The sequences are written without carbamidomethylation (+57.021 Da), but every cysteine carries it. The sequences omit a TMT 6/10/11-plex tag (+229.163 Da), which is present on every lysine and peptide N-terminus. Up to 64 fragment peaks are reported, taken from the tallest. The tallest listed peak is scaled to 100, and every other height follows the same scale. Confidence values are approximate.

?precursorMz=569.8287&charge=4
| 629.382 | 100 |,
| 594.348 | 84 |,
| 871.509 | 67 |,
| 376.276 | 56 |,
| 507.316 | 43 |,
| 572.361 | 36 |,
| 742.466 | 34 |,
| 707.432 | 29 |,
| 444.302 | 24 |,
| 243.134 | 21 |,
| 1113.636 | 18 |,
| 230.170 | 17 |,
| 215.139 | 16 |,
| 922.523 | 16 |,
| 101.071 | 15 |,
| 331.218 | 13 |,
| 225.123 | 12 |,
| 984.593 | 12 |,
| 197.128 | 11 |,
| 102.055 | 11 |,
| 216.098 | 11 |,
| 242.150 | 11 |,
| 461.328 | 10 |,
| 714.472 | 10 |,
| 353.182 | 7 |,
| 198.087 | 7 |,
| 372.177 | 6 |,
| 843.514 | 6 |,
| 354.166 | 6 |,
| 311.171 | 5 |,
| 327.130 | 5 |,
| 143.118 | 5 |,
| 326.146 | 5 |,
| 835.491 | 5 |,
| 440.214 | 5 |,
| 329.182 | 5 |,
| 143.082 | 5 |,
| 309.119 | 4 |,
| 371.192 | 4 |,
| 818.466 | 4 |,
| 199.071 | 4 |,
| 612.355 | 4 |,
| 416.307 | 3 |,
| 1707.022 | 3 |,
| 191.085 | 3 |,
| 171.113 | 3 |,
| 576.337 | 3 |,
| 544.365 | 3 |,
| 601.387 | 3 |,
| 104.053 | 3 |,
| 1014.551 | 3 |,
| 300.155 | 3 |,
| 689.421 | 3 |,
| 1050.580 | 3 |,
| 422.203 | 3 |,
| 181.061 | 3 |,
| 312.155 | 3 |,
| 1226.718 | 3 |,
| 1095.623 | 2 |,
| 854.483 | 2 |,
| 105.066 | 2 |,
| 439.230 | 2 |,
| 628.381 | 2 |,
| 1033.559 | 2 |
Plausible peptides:
1. TLQGLEIELQSQLSMK - medium, 70%
2. TIQGLEIELQSQLSMK - very low, 25%
Neutral mass: 2275.286 Da
Labelled peaks under the best match: 101.071: imm. Q | 102.055: imm. E | 104.053: imm. M | 143.118: int(GL-CO) | 171.113: int(GL) | 198.087: int(QS-H2O) | 215.139: int(LE-CO) | 216.098: int(QS) | 225.123: int(LE-H2O) | 230.170: intact tag | 242.150: int(LQ) | 243.134: int(LE) | 300.155: int(GLE) | 311.171: int(LQS-H2O) | 329.182: int(LQS) | 331.218: b1 | 353.182: int(ELQ-H2O) | 354.166: int(EIE-H2O) | 371.192: int(ELQ) | 372.177: int(EIE) | 376.276: y1 | 416.307: a2 | 444.302: b2 | 507.316: y2 | 544.365: a3 | 572.361: b3 | 576.337: y3-H2O | 594.348: y3 | 601.387: a4 | 612.355: b4-NH3 | 629.382: b4 | 689.421: y4-H2O | 707.432: y4 | 714.472: a5 | 742.466: b5 | 818.466: y5-NH3 | 835.491: y5 | 843.514: a6 | 854.483: b6-NH3 | 871.509: b6 | 922.523: y6 | 984.593: b7 | 1033.559: y7-NH3 | 1050.580: y7 | 1095.623: b8-H2O | 1113.636: b8 | 1226.718: b9

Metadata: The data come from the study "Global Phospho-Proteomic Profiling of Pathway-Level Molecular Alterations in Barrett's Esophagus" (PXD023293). Taxon: Homo sapiens. The sample: material: esophageal biopsy; multiplexed: Barrett's esophagus, paired adjacent normal and non-Barrett's control biopsies. Digestion: trypsin. Source instrument: Q Exactive HF-X. The peak lists were processed by MaxQuant, which moves fragments of known charge to their 1+ m/z.